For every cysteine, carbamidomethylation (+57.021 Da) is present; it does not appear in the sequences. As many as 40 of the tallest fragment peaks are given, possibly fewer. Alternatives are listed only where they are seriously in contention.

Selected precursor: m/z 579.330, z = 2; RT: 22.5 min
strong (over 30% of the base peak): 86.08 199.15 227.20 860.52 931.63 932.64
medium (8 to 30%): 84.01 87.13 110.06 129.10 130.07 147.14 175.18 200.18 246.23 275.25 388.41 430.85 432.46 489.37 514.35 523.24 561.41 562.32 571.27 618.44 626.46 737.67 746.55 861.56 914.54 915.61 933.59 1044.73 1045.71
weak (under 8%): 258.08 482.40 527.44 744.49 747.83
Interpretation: ILANQETLQK - 0.99
Chemical formula: C50H88N14O17
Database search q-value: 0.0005
From protein: Uncharacterized protein (TGME49_306190, A0A125YVN5)
Protein positions: 83-92
Precursor neutral mass: 1156.645 Da
Order not shown by the fragments: none
Matched peaks: {"y1 +K": 147.14, "y2 +Q": 275.25, "y3 +L": 388.41, "y4 +T": 489.37, "y5 +E": 618.44, "y6 +Q": 746.55, "y7 +N": 860.52, "y7++": 430.85, "y8 +A": 931.63, "y9 +L": 1044.73, "b2 +IL": 227.20, "y1-H2O": 129.10, "y2-NH3": 258.08, "y8-NH3": 914.54, "a2": 199.15, "y7 isotope": 861.56, "y8 isotope": 932.64, "y9 isotope": 1045.71}

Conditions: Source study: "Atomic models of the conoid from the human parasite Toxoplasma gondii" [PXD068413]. Sample origin: Toxoplasma gondii. The proteins had been digested by trypsin. MS/MS acquired on Orbitrap Eclipse. The fragment scans are low resolution (about ±0.5 m/z).